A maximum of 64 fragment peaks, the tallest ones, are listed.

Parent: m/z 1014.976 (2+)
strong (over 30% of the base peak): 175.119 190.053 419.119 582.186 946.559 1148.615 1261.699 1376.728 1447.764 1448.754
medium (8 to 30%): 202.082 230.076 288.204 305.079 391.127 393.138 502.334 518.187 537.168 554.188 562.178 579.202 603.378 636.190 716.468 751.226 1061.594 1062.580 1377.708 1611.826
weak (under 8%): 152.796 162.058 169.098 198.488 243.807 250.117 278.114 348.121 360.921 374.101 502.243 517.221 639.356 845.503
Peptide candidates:
* [Acetyl]-M[Oxidation]DNYADLSDTELTTLLR: confident, 99%
Elemental formula: C85H137N21O34S
Calculated monoisotopic mass: 2027.9358 Da
Explained intensity: 81%
Backbone bonds with an ion: 15 of 16
Taxon: Homo sapiens
Observed mass: 2027.937 Da
Stretches of unproven order: T14-L15
Annotation:
y1: 175.119
y2: 288.204
y4: 502.334
y5: 603.378
y6: 716.468
y7: 845.503
y8: 946.559
y9: 1061.594
y10: 1148.615
y11: 1261.699
y12: 1376.728
y13: 1447.764
b1: 190.053
b2: 305.079
b3: 419.119
b4: 582.186
b4-CH4SO: 518.187
b5-NH3: 636.190
b6-NH3: 751.226
a1: 162.058
a3: 391.127
a4: 554.188
internal DN-CO: 202.082
internal DN: 230.076
internal NY-CO: 250.117
internal NY: 278.114
internal DNY: 393.138

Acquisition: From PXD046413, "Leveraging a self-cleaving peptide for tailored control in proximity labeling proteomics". The sample was taken from Homo sapiens. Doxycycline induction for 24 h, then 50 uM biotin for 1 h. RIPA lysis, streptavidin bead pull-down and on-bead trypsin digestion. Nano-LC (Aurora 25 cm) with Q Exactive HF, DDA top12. Digest: trypsin. MS used: Q Exactive HF. Fragments with a clear isotope pattern were recalculated as singly charged ions.